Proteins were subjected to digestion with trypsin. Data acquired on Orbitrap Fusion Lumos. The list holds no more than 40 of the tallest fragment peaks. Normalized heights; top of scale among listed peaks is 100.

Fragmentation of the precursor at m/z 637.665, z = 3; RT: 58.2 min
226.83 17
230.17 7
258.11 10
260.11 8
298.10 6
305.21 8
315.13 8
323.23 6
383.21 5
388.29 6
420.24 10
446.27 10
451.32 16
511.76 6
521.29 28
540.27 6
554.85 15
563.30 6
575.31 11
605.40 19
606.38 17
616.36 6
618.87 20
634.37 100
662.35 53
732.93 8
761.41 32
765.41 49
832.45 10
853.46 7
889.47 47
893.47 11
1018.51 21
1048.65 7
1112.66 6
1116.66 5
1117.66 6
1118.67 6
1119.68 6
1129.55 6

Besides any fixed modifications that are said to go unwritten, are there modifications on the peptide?
Modified: yes (a TMTpro tag on the N-terminus).

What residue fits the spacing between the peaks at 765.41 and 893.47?
The peaks are 128.06 apart, matching glutamine (Q) with residue mass 128.06.

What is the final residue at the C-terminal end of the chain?
Arginine (R).

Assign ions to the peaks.
258.11 internal-QE, 260.11 internal-MQ, 305.21 whole tag, 315.13 internal-QEG, 420.24 b1, 446.27 y4, 521.29 b2, 575.31 y5, 606.38 a3, 616.36 b3-H2O, 634.37 b3, 662.35 y6, 761.41 y7, 765.41 b4, 832.45 y8, 889.47 y9, 893.47 b5, 1018.51 y10, 1129.55 y11-NH3

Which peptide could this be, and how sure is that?
[TMTpro]-DTLMQEGAVSETVAR (prob. 99%)

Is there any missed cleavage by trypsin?
None.

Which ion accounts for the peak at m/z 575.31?
You are looking at y5 at m/z 575.31, which corresponds to the last 5 residues (ETVAR), charge 1+.

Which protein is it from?
CinA-like protein (che, Q6MQF8), residues 68 to 82.